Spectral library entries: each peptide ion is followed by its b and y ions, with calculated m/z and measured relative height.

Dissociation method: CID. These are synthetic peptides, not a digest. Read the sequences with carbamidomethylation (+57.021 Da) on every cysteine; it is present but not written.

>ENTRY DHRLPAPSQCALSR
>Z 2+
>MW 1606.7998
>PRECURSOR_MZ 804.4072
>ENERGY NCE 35
        Mass        Abund   annotation
======================================
     746.894          100    y(13)(2+)
     787.421           16         b(7)
     690.368           14         b(6)
     375.235            9         y(3)
     619.331            8         b(5)
     522.278            6         b(4)
     600.314            4    y(11)(2+)
    1086.536            4        y(10)
    1433.695            4        b(13)
     734.361            4         y(6)
     717.351            4    b(13)(2+)
    1233.579            3        b(11)
     617.293            3    b(11)(2+)
    1162.542            3        b(10)
     874.453            2         b(8)
    1346.663            2        b(12)
     989.483            2         y(9)
     446.272            2         y(4)
     495.245            2     y(9)(2+)
     678.364            2    y(12)(2+)
     262.151            1         y(2)
     411.200            1     y(7)(2+)
     606.303            1         y(5)
    1002.512            1         b(9)
     918.446            1         y(8)
     501.759            1     b(9)(2+)
     409.194            1         b(3)
     821.393            1         y(7)
     253.093            1         b(2)
    1199.620            1        y(11)
     394.214            1     b(7)(2+)
    1355.721            1        y(12)

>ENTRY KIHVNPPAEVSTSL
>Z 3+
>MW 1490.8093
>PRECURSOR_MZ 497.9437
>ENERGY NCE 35
        Mass        Abund   annotation
======================================
     680.865          100    b(13)(2+)
     637.349           41    b(12)(2+)
     586.825           15    b(11)(2+)
     219.134           10         y(2)
     543.309            9    b(10)(2+)
     407.214            3         y(4)
     320.182            3         y(3)
     592.357            1         b(5)
     429.253            1     b(8)(2+)
     296.682            1     b(5)(2+)
     506.282            1         y(5)
     345.208            1     b(6)(2+)
     393.735            1     b(7)(2+)
     379.245            1         b(3)
     635.325            1         y(6)
     900.467            1         y(9)
     242.186            1         b(2)
     190.126            1     b(3)(2+)
     986.542            1         b(9)
     857.499            1         b(8)
     803.415            1         y(8)
     706.362            1         y(7)
     493.775            1     b(9)(2+)
    1172.642            1        b(11)
    1085.610            1        b(10)
     786.462            1         b(7)
    1014.510            1        y(10)

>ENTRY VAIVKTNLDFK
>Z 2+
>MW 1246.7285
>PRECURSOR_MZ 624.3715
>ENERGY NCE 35
        Mass        Abund   annotation
======================================
     954.562          100         b(9)
     511.360           90         b(5)
     294.181           79         y(2)
     539.319           73     y(9)(2+)
     865.478           58         y(7)
     737.383           55         y(6)
     964.546           37         y(8)
     612.408           33         b(6)
     574.837           27    y(10)(2+)
     284.197           21         b(3)
     383.265           18         b(4)
     482.777           18     y(8)(2+)
    1101.630           17        b(10)
     726.451           12         b(7)
     551.319           11    b(10)(2+)
     839.535           11         b(8)
    1077.630           11         y(9)
     522.292            9         y(4)
     433.243            8     y(7)(2+)
     636.335            8         y(5)
     369.195            6     y(6)(2+)
     477.785            6     b(9)(2+)
     409.208            5         y(3)
     420.271            3     b(8)(2+)
     363.729            1     b(7)(2+)
    1148.667            1        y(10)
     256.184            1     b(5)(2+)

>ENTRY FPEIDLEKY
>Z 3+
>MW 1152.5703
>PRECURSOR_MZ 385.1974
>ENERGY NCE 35
        Mass        Abund   annotation
======================================
     486.755          100     b(8)(2+)
     487.255          100         b(4)
     182.081           16         y(1)
     310.176            1         y(2)
     439.219            1         y(3)
     455.232            1     y(7)(2+)
     602.282            1         b(5)
     245.128            1         b(2)
     552.303            1         y(4)
     667.330            1         y(5)
     844.409            1         b(7)
     220.113            1     y(3)(2+)
     780.414            1         y(6)
     909.456            1         y(7)

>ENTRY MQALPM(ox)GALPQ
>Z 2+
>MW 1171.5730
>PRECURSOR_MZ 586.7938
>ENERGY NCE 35
        Mass        Abund   annotation
======================================
     929.458          100         b(9)
     729.360           72         y(7)
     244.129           55         y(2)
     444.228           41         b(4)
     816.374           34         b(8)
     357.213           26         y(3)
     331.143           11         b(3)
     842.444            5         y(8)
     688.316            5         b(6)
     260.106            4         b(2)
    1026.511            4        b(10)
     485.272            3         y(5)
     541.280            2         b(5)
     913.481            2         y(9)
     428.250            1         y(4)
     745.337            1         b(7)
     632.307            1         y(6)
    1041.540            1        y(10)

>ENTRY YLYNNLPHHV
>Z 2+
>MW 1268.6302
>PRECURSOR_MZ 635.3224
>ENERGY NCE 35
        Mass        Abund   annotation
======================================
     489.257          100         y(4)
     497.249           45     y(8)(2+)
     993.490           44         y(8)
     781.388           28         b(6)
     576.783           23     b(9)(2+)
     830.427           20         y(7)
     602.341           18         y(5)
     553.791           14     y(9)(2+)
     554.261           14         b(4)
     277.155           13         b(2)
     255.145           13         y(2)
     716.384           11         y(6)
     392.204            8         y(3)
     668.304            6         b(5)
     440.218            4         b(3)
    1015.500            4         b(8)
     878.441            1         b(7)
    1106.574            1         y(9)
    1152.558            1         b(9)
     358.696            1     y(6)(2+)
     508.253            1     b(8)(2+)

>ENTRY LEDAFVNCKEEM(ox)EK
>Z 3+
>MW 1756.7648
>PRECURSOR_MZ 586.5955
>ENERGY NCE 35
        Mass        Abund   annotation
======================================
     758.326          100    y(12)(2+)
     822.848           15    y(13)(2+)
     700.813           11    y(11)(2+)
     665.294            9    y(10)(2+)
     243.134            9         b(2)
     358.161            3         b(3)
     542.226            3     y(8)(2+)
     576.266            1         b(5)
     429.198            1         b(4)
     485.204            1     y(7)(2+)
     681.276            1         y(5)
     675.335            1         b(6)
     809.371            1         y(6)
     552.233            1         y(4)
     591.760            1     y(9)(2+)
     423.191            1         y(3)
     806.337            1    b(13)(2+)
    1083.445            1         y(8)
     668.298            1    b(11)(2+)
     405.189            1     y(6)(2+)
     969.402            1         y(7)
     276.155            1         y(2)
     341.142            1     y(5)(2+)
     949.408            1         b(8)
     539.255            1     b(9)(2+)
    1182.513            1         y(9)
     789.378            1         b(7)
     212.099            1     y(3)(2+)
    1077.503            1         b(9)

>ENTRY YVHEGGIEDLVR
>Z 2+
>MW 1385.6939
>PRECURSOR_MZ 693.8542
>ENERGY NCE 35
        Mass        Abund   annotation
======================================
     562.788          100    y(10)(2+)
     858.468           34         y(8)
     987.511           24         y(9)
     529.241           12         b(4)
     400.198           11         b(3)
    1124.569            7        y(10)
     631.341            7         y(5)
     801.446            6         y(7)
    1000.437            6         b(9)
     387.271            6         y(3)
     586.262            4         b(5)
    1212.589            4        b(11)
     756.367            3         b(7)
     502.298            3         y(4)
     612.323            3    y(11)(2+)
     744.425            3         y(6)
     643.283            2         b(6)
     885.410            2         b(8)
    1113.521            2        b(10)
     401.227            1     y(7)(2+)
     494.259            1     y(9)(2+)
     606.798            1    b(11)(2+)
     274.187            1         y(2)
     263.139            1         b(2)
     322.145            1     b(6)(2+)
     557.264            1    b(10)(2+)
     500.722            1     b(9)(2+)
     443.209            1     b(8)(2+)
     378.687            1     b(7)(2+)
    1223.638            1        y(11)

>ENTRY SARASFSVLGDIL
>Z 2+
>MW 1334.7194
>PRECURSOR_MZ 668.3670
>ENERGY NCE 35
        Mass        Abund   annotation
======================================
     602.820          100    b(12)(2+)
     546.278           48    b(11)(2+)
     589.332           42    y(11)(2+)
    1091.548           38        b(11)
     806.416           29         b(8)
     919.500           25         b(9)
     530.318           15         y(5)
     620.315            8         b(6)
     460.253            6     b(9)(2+)
     417.234            5         y(4)
     976.521            5        b(10)
     245.186            4         y(2)
     707.347            3         b(7)
     716.419            3         y(7)
    1021.556            3        y(10)
     473.247            3         b(5)
     629.387            2         y(6)
     315.178            2         b(3)
     863.487            2         y(8)
    1204.632            2        b(12)
     386.215            1         b(4)
     624.851            1    y(12)(2+)
     488.764            1    b(10)(2+)
     950.519            1         y(9)
     403.711            1     b(8)(2+)
     360.213            1         y(3)
     354.177            1     b(7)(2+)
    1177.658            1        y(11)
    1248.695            1        y(12)

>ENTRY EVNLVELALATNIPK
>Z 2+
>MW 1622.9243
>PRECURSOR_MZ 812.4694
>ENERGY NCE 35
        Mass        Abund   annotation
======================================
    1380.773          100        b(13)
     572.340           48         y(5)
     643.377           43         y(6)
    1052.599           39        b(10)
     756.461           38         y(7)
    1069.625           37        y(10)
     981.562           34         b(9)
     244.166           26         y(2)
    1153.646           24        b(11)
     868.477           23         b(8)
     827.499           22         y(8)
     471.293           21         y(4)
     797.440           14         b(7)
     940.583           14         y(9)
    1168.694           13        y(11)
     555.314           13         b(5)
     357.250           12         y(3)
     456.245            7         b(4)
    1267.689            7        b(12)
     684.356            7         b(6)
     747.948            4    y(14)(2+)
     698.414            3    y(13)(2+)
     343.161            3         b(3)
    1281.778            2        y(12)
    1395.821            2        y(13)
    1477.826            1        b(14)
     535.316            1    y(10)(2+)
     470.795            1     y(9)(2+)
     641.392            1    y(12)(2+)
    1494.889            1        y(14)
     229.118            1         b(2)
     414.253            1     y(8)(2+)
     378.734            1     y(7)(2+)

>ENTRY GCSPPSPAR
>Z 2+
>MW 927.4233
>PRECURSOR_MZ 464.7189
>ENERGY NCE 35
        Mass        Abund   annotation
======================================
     624.346          100         y(6)
     711.378           87         y(7)
     312.677           69     y(6)(2+)
     356.193           44     y(7)(2+)
     218.059           40         b(2)
     305.091           39         b(3)
     343.209           19         y(3)
     586.229           14         b(6)
     527.294           13         y(5)
     430.241            4         y(4)
     264.150            3     y(5)(2+)
     402.144            3         b(4)
     754.319            2         b(8)
     175.119            1         y(1)
     499.197            1         b(5)
     436.208            1     y(8)(2+)
     683.282            1         b(7)
     246.156            1         y(2)